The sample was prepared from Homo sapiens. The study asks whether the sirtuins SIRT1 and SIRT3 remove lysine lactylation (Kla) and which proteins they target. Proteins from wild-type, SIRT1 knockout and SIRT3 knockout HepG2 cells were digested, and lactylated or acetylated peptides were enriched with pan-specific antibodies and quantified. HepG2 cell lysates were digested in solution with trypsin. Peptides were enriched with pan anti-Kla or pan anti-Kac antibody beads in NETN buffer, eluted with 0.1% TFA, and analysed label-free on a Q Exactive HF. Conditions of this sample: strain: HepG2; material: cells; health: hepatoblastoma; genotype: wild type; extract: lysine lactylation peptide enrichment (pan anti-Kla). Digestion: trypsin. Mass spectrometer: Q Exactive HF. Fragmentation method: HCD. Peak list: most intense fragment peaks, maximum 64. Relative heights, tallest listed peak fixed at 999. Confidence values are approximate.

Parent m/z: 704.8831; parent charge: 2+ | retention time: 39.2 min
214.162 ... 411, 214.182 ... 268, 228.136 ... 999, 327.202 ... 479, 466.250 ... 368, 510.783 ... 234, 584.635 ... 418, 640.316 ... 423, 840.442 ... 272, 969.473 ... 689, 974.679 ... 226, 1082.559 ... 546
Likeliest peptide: LNVLEK[Lactyl]SSPGHR
Est. probability: 90%
Competing matches: none in contention
Mods: lactylation on K6 | Elemental formula: C60H101N19O20 | Theoretical neutral mass: 1407.7470 Da | Matched intensity: 66% | Backbone bonds with an ion: 5 of 11 | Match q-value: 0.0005 | Protein match: Elongation factor 1-delta (EEF1D, P29692) | Protein's organism: Homo sapiens
Peak identities: 228.136 -> b(2), 969.473 -> y(8), 1082.559 -> y(9), 327.202 -> b(3), 640.316 -> y(6), 466.250 -> y(4)